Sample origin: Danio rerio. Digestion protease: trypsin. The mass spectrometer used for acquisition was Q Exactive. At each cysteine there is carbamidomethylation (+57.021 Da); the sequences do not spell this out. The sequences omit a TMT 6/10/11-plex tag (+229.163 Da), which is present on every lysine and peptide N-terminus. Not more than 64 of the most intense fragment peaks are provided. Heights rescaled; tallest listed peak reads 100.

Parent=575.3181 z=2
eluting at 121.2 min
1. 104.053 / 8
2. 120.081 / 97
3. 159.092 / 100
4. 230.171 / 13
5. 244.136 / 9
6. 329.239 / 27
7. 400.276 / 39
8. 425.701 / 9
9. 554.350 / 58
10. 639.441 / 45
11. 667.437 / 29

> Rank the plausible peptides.
VAPGIWFM
ID confidence: firm, 98%

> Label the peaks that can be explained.
Imm-M 104.053
Imm-F 120.081
Imm-W 159.092
whole tag 230.171
b1 329.239
b2 400.276
b4 554.350
a5 639.441
b5 667.437

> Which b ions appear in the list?
b1, b2, b4 and b5.

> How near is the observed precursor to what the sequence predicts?
theoretical_mz=575.3200; error=-3.4 ppm.